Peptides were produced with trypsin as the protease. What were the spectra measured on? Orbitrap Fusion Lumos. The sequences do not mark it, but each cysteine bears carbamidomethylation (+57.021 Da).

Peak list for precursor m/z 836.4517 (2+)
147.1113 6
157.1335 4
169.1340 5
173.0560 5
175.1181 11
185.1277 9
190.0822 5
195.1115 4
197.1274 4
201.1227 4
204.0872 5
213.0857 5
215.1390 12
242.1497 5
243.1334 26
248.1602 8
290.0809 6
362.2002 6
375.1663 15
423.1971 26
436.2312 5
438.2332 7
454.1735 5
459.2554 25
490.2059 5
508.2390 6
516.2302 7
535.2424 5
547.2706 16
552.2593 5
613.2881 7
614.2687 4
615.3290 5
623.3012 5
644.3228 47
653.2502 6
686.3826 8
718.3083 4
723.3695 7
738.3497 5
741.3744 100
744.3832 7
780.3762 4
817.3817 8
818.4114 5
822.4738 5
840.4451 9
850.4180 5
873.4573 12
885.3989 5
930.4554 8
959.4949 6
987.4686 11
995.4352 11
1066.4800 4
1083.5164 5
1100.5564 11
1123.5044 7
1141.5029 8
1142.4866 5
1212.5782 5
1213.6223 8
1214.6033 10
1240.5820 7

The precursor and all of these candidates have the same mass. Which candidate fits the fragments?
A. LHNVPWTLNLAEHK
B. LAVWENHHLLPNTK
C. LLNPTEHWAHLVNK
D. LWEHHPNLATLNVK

B
Matched ions (b and y): 1 for A, 10 for B, 2 for C and 1 for D.

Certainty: firm, 99%
Peaks accounted for:
y1: 147.1113
a2: 157.1335
b2: 185.1277
y2: 248.1602
y3: 362.2002
y4: 459.2554
y12++: 744.3832
y7: 822.4738
b7: 850.4180
b8: 987.4686
b9-NH3: 1083.5164
b9: 1100.5564
b10: 1213.6223